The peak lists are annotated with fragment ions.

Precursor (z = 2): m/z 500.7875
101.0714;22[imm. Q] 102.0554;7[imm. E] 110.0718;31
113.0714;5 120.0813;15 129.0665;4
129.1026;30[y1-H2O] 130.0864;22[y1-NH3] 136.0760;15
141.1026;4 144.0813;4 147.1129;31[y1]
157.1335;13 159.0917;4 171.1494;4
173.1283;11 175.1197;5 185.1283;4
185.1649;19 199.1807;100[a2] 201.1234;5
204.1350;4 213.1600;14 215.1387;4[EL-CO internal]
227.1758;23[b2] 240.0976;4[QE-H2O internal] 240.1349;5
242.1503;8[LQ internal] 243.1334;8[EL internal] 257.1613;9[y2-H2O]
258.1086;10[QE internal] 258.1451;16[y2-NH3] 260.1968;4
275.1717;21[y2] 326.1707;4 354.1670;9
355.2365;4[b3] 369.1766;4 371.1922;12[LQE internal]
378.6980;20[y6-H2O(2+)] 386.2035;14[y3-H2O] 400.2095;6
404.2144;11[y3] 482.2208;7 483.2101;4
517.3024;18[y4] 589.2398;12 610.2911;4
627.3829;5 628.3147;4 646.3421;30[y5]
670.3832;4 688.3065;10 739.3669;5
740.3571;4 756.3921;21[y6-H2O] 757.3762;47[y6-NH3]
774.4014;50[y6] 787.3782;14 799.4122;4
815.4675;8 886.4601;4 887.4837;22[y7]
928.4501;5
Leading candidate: LLQELEQK
Certainty: 99%
Lower-ranked matches: none close
Mods: none | Formula: C44H77N11O15 | Precursor mass error: +0.4 ppm | Share of listed intensity explained: 66% | Protein's organism: Mus musculus | Precursor neutral mass: 999.560 Da | Order taken from the database: none

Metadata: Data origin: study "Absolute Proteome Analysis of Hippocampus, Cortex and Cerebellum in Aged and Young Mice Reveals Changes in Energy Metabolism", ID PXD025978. Biological source: Mus musculus. The peptides come from proteins digested with trypsin. Spectra were acquired by HCD fragmentation; the instrument was Q Exactive HF.